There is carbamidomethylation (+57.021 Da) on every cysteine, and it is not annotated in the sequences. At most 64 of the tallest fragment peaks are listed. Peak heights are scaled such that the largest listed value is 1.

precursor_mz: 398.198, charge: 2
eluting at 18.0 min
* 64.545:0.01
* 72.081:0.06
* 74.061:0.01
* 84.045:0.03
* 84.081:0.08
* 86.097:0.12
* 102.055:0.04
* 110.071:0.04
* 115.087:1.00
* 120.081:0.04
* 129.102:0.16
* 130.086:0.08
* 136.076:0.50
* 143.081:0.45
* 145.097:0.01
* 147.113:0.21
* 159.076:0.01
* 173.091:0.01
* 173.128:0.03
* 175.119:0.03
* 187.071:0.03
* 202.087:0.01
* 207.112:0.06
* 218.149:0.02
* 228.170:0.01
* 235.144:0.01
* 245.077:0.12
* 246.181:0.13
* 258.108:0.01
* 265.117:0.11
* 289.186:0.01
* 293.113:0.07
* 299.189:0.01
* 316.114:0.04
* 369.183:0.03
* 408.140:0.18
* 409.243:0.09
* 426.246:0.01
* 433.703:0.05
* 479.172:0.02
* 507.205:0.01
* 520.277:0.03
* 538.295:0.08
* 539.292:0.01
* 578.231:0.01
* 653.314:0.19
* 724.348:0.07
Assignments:
147.113  y1
246.181  y2
409.243  y3
653.314  y5
724.348  y6
143.081  b2
258.108  b3
129.102  y1-H2O
130.086  y1-NH3
228.170  y2-H2O
520.277  y4-H2O
115.087  a2
159.076  int(AD-CO)
187.071  int(AD)
245.077  int(DE)
265.117  int(EY-CO)
293.113  int(EY)
316.114  int(ADE)
408.140  int(DEY)
507.205  int(DEYV)
72.081  Imm-V
84.045  Imm-E-H2O
84.081  Imm-K-NH3
102.055  Imm-E
136.076  Imm-Y
Shortlist:
- AADEYVK (prob. 99%)
Formula: C35H54N8O13
Calculated monoisotopic mass: 794.3810 Da
Bond coverage: 6 of 6

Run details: Enzymatic digestion was performed using trypsin.